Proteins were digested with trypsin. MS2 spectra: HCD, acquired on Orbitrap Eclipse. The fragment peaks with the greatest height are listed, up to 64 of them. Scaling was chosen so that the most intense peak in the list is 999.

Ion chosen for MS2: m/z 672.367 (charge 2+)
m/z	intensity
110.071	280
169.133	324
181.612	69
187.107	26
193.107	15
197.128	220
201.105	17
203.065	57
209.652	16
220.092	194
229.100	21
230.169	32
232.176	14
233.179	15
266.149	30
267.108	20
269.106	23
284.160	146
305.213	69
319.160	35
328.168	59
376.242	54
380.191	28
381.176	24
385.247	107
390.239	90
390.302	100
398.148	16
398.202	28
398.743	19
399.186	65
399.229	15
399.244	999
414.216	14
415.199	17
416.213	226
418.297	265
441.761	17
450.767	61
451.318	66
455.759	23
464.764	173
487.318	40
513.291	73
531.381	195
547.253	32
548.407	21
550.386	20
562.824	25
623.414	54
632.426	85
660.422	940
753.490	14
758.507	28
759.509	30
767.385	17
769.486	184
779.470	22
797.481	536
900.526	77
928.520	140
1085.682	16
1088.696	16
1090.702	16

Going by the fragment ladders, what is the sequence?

Precursor (2+) at m/z 672.367: neutral mass 1342.719 Da.

y series, C-terminal end first, starting from the mass of water plus a proton (19.018):
y2 220.092: +201.074 = a gap (could be N + S, in either order)
y3 319.160: +99.068 = V
y4 416.213: +97.053 = P
y5 547.253: +131.040 = M
The whole peptide (MH+) lies 796.47 above the last y ion, matching residues left unassigned

In the b series, reading runs from the N-terminus and begins at a proton (1.007):
b1 418.297: +417.290 = L/I with the terminal +304.21
b2 531.381: +113.084 = L/I
b3 660.422: +129.041 = E
b4 797.481: +137.059 = H
b5 928.520: +131.039 = M

From these steps alone: (tmtpro)-LLEHMPV<gap 201.074>. L = Leu or Ile.

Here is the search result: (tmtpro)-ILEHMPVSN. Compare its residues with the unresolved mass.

The gap of 201.074 is SN, calculated 201.075.
Peptide mass: 1342.724 Da (calculated).

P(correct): 99%
Identified fragments:
* 110.071 = imm H
* 169.133 = int(PV-CO)
* 187.107 = int(VS)
* 197.128 = int(PV)
* 201.105 = int(MP-CO)
* 203.065 = y2-NH3
* 220.092 = y2
* 229.100 = int(MP)
* 266.149 = int(PVS-H2O)
* 267.108 = int(EH)
* 269.106 = int(HM)
* 284.160 = int(PVS)
* 305.213 = whole tag
* 319.160 = y3
* 328.168 = int(MPV)
* 380.191 = int(LEH)
* 390.239 = b4-H2O^2+
* 390.302 = a1
* 398.148 = int(EHM)
* 398.202 = y4-H2O
* 399.186 = y4-NH3
* 399.244 = b4^2+
* 415.199 = int(MPVS)
* 416.213 = y4
* 418.297 = b1
* 455.759 = b5-H2O^2+
* 464.764 = b5^2+
* 513.291 = b6^2+
* 531.381 = b2
* 547.253 = y5
* 562.824 = b7^2+
* 632.426 = a3
* 660.422 = b3
* 769.486 = a4
* 779.470 = b4-H2O
* 797.481 = b4
* 900.526 = a5
* 928.520 = b5